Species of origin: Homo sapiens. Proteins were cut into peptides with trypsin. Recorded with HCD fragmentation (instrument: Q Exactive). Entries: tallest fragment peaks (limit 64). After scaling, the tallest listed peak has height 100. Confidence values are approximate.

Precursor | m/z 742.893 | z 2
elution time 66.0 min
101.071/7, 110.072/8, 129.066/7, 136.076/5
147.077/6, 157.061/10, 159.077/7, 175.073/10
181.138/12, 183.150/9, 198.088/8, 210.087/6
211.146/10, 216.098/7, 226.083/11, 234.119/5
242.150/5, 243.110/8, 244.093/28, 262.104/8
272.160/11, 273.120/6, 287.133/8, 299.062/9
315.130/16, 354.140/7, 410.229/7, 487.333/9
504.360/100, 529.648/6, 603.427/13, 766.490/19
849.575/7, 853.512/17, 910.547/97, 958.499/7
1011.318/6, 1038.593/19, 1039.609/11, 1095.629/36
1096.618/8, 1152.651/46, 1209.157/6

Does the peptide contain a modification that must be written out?
Modified: yes (a heavy SILAC label on R15).

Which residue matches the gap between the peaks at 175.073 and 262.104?
The separation is 87.031, consistent with serine (S) at residue mass 87.032.

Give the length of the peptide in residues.
It has 15 residues.

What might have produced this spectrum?
  SSSAGGQGSYVPLLR(+6): very strong

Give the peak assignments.
181.138  y1
504.360  y4
603.427  y5
766.490  y6
853.512  y7
910.547  y8
1038.593  y9
1095.629  y10
1152.651  y11
175.073  b2
262.104  b3
487.333  y4-NH3
157.061  b2-H2O
244.093  b3-H2O
315.130  b4-H2O
147.077  a2
129.066  internal AG
159.077  internal SA
183.150  internal PL-CO
198.088  internal SAG-H2O
211.146  internal PL
216.098  internal SAG
243.110  internal GGQ
273.120  internal QGS
101.071  Imm-Q
136.076  Imm-Y

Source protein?
Lipolysis-stimulated lipoprotein receptor (LSR, Q86X29), residues 363 to 377.

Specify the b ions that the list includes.
b2 and b3.

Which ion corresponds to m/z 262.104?
mz=262.104; ion=b3; description=the first 3 residues (SSS), charge 1+

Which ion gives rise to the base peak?
The peak at m/z 504.360 belongs to y4, i.e. the last 4 residues (PLLR), charge 1+.